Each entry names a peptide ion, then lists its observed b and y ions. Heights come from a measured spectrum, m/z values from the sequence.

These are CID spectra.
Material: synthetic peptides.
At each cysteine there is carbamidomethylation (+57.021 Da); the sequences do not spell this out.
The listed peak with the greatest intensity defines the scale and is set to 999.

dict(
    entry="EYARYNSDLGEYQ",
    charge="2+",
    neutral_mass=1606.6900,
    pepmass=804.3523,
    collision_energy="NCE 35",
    moz=np.array([293.113, 310.140, 364.150, 399.182, 439.182, 442.698, 496.204, 500.212, 520.251, 556.754, 585.265, 609.288, 649.786, 658.299, 683.315, 724.315, 731.318, 739.831, 797.358, 811.347, 884.390, 925.390, 999.417, 1088.453, 1112.501, 1169.522, 1244.554, 1298.565, 1315.591, 1461.628]),
    intensity=np.array([67, 581, 6, 1, 29, 1, 308, 1, 90, 10, 22, 236, 228, 57, 104, 130, 444, 13, 44, 109, 162, 83, 319, 94, 905, 178, 59, 999, 59, 532]),
    label=["b2", "y2", "b3", "b6++", "y3", "b7++", "y4", "b8++", "b4", "b9++", "b10++", "y5", "b11++", "y11++", "b5", "y6", "b12++", "y12++", "b6", "y7", "b7", "y8", "b8", "y9", "b9", "b10", "y10", "b11", "y11", "b12"]
)

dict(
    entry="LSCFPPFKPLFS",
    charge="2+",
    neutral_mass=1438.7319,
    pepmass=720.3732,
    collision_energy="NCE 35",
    moz=np.array([201.123, 253.118, 361.154, 366.202, 418.239, 463.255, 466.766, 489.249, 508.222, 540.300, 591.350, 594.318, 605.275, 620.315, 663.831, 667.852, 702.328, 738.419, 835.471, 849.396, 932.524, 977.491, 1074.544, 1079.592, 1187.628, 1239.623, 1326.655, 1334.697]),
    intensity=np.array([1, 55, 77, 10, 45, 170, 126, 24, 202, 13, 233, 33, 91, 87, 52, 523, 525, 18, 123, 244, 999, 156, 6, 102, 85, 7, 2, 5]),
    label=["b2", "y2", "b3", "y3", "y7++", "y4", "y8++", "b8++", "b4", "y9++", "y5", "b10++", "b5", "y10++", "y11++", "b11++", "b6", "y6", "y7", "b7", "y8", "b8", "b9", "y9", "b10", "y10", "y11", "b11"]
)

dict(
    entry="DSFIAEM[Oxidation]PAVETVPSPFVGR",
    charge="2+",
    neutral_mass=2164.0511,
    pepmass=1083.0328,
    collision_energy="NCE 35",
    moz=np.array([331.209, 350.135, 463.219, 478.277, 534.256, 575.330, 594.325, 662.362, 663.298, 678.370, 751.887, 759.415, 810.334, 816.409, 851.927, 858.483, 907.387, 908.469, 959.531, 978.424, 982.003, 1025.519, 1088.573, 1187.642, 1206.535, 1258.679, 1307.582, 1355.732, 1406.651, 1502.767, 1503.704, 1590.736, 1631.810, 1687.788, 1702.847, 1815.931, 1834.857, 1933.925, 1962.999, 1990.947]),
    intensity=np.array([4, 5, 15, 2, 11, 56, 1, 18, 27, 5, 10, 999, 98, 6, 26, 106, 4, 22, 106, 25, 13, 23, 108, 53, 67, 15, 47, 406, 221, 69, 34, 19, 32, 1, 36, 1, 8, 27, 1, 5]),
    label=["y3", "b3", "b4", "y4", "b5", "y5", "y11++", "y6", "b6", "y13++", "y14++", "y7", "b7", "y15++", "y16++", "y8", "b8", "y17++", "y9", "b9", "y18++", "y19++", "y10", "y11", "b11", "y12", "b12", "y13", "b13", "y14", "b14", "b15", "y15", "b16", "y16", "y17", "b17", "b18", "y18", "b19"]
)

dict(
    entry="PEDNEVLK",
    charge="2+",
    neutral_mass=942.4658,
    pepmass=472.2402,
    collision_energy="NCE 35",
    moz=np.array([147.113, 227.103, 260.197, 342.130, 359.193, 359.265, 423.714, 456.173, 488.308, 585.215, 602.351, 684.284, 717.378, 797.368, 846.420]),
    intensity=np.array([107, 243, 227, 178, 197, 197, 9, 64, 35, 191, 204, 217, 999, 136, 472]),
    label=["y1", "b2", "y2", "b3", "y6++", "y3", "y7++", "b4", "y4", "b5", "y5", "b6", "y6", "b7", "y7"]
)

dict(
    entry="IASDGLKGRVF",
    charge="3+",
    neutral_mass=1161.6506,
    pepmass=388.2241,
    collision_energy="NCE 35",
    moz=np.array([166.086, 185.128, 211.132, 239.642, 265.155, 272.160, 303.690, 343.198, 360.232, 388.742, 421.256, 444.209, 446.256, 449.759, 478.277, 489.772, 499.293, 525.291, 557.293, 606.372, 719.456, 776.478]),
    intensity=np.array([23, 82, 1, 1, 3, 3, 19, 1, 3, 2, 1, 2, 6, 17, 25, 999, 39, 924, 1, 10, 1, 1]),
    label=["y1", "b2", "y3++", "y4++", "y2", "b3", "y5++", "b7++", "y6++", "y7++", "y3", "b5", "y8++", "b9++", "y4", "y9++", "b10++", "y10++", "b6", "y5", "y6", "y7"]
)

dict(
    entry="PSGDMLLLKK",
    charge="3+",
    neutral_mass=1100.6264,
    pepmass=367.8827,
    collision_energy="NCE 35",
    moz=np.array([147.113, 185.092, 194.650, 242.114, 251.192, 275.208, 307.734, 357.140, 373.254, 388.292, 430.767, 459.278, 488.181, 501.376, 502.794, 601.265, 614.460, 714.349, 745.500, 827.433, 860.527]),
    intensity=np.array([91, 55, 22, 221, 317, 109, 68, 432, 42, 672, 589, 253, 697, 927, 999, 509, 99, 64, 11, 23, 4]),
    label=["y1", "b2", "y3++", "b3", "y4++", "y2", "y5++", "b4", "y6++", "y3", "y7++", "y8++", "b5", "y4", "y9++", "b6", "y5", "b7", "y6", "b8", "y7"]
)

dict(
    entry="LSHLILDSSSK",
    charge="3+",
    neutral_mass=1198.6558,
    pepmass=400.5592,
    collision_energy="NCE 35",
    moz=np.array([147.113, 201.123, 204.608, 226.137, 234.145, 262.122, 282.679, 318.664, 321.177, 338.182, 339.221, 375.206, 408.209, 431.748, 440.250, 451.266, 483.766, 500.277, 523.236, 527.282, 543.793, 564.350, 636.320, 677.434, 749.404, 792.461, 862.488, 879.493]),
    intensity=np.array([13, 16, 37, 14, 41, 90, 312, 388, 119, 70, 243, 29, 349, 26, 38, 235, 11, 56, 999, 19, 722, 666, 548, 78, 19, 25, 7, 3]),
    label=["y1", "b2", "y4++", "b4++", "y2", "y5++", "b5++", "y6++", "y3", "b3", "b6++", "y7++", "y4", "y8++", "b8++", "b4", "b9++", "y9++", "y5", "b10++", "y10++", "b5", "y6", "b6", "y7", "b7", "y8", "b8"]
)

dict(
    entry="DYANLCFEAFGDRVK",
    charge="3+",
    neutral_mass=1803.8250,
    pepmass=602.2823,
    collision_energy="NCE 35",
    moz=np.array([201.645, 246.181, 259.158, 279.098, 287.669, 350.135, 361.203, 402.282, 461.243, 464.178, 517.309, 574.331, 577.262, 614.793, 671.335, 721.399, 728.356, 737.292, 763.875, 780.333, 792.436, 829.867, 845.406, 884.361, 921.479, 1013.403, 1068.547, 1084.440, 1228.578, 1231.509, 1403.557]),
    intensity=np.array([4, 1, 1, 89, 5, 28, 3, 5, 7, 12, 5, 14, 17, 102, 109, 8, 347, 3, 999, 3, 3, 3, 4, 2, 3, 1, 1, 1, 1, 1, 1]),
    label=["y3++", "y2", "y4++", "b2", "y5++", "b3", "y6++", "y3", "y8++", "b4", "y4", "y5", "b5", "y10++", "y11++", "y6", "y12++", "b6", "y13++", "b13++", "y7", "b14++", "y14++", "b7", "y8", "b8", "y9", "b9", "y10", "b10", "b12"]
)

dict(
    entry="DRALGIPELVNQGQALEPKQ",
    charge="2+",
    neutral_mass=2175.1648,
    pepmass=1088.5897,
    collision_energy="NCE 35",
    moz=np.array([343.172, 372.224, 456.257, 501.267, 513.278, 556.788, 589.830, 606.323, 614.351, 626.362, 653.859, 682.370, 685.388, 723.415, 727.386, 746.399, 781.918, 813.446, 832.454, 838.460, 852.457, 870.468, 902.981, 917.507, 951.508, 953.026, 965.541, 998.527, 1015.555, 1031.076, 1064.610, 1112.569, 1178.653, 1211.638, 1306.711, 1324.722, 1363.733, 1453.765, 1491.791, 1550.817, 1562.828, 1663.901, 1675.913, 1720.923, 1804.955, 1834.007, 1902.008, 1905.044]),
    intensity=np.array([7, 230, 29, 21, 67, 5, 2, 1, 29, 337, 5, 6, 45, 17, 4, 2, 31, 15, 7, 18, 134, 66, 20, 3, 6, 11, 108, 39, 98, 698, 272, 140, 86, 65, 123, 84, 44, 6, 118, 377, 96, 10, 229, 39, 999, 7, 3, 12]),
    label=["b3", "y3", "b4", "y4", "b5", "y10++", "b11++", "y11++", "y5", "b6", "b12++", "b13++", "y6", "b7", "y13++", "b14++", "b15++", "y7", "y15++", "b16++", "b8", "y8", "b17++", "y17++", "b18++", "y18++", "b9", "y9", "b19++", "y19++", "b10", "y10", "b11", "y11", "b12", "y12", "b13", "y13", "b14", "y14", "b15", "y15", "b16", "y16", "b17", "y17", "b18", "y18"]
)

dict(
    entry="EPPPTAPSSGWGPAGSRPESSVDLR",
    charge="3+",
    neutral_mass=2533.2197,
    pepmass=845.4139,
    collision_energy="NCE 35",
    moz=np.array([288.203, 295.169, 324.155, 403.206, 403.230, 451.733, 502.298, 522.256, 529.783, 573.299, 589.330, 593.293, 601.810, 637.328, 676.362, 685.855, 690.346, 714.365, 805.405, 807.405, 816.892, 864.410, 865.418, 879.432, 902.458, 929.940, 971.474, 973.456, 1006.993, 1058.559, 1107.510, 1124.019, 1145.591, 1180.561, 1261.585, 1389.643]),
    intensity=np.array([36, 3, 6, 4, 4, 5, 1, 1, 9, 7, 2, 10, 18, 2, 4, 9, 1, 65, 11, 11, 6, 1, 1, 19, 14, 1, 999, 16, 139, 9, 15, 62, 3, 1, 1, 1]),
    label=["y2", "y5++", "b3", "y7++", "y3", "y8++", "y4", "b5", "y9++", "y10++", "y5", "b6", "y11++", "y12++", "y6", "y13++", "b7", "y14++", "y7", "y15++", "b17++", "b9", "b18++", "y17++", "y8", "b19++", "y19++", "b20++", "y20++", "y9", "b11", "b23++", "y10", "b24++", "b13", "b15"]
)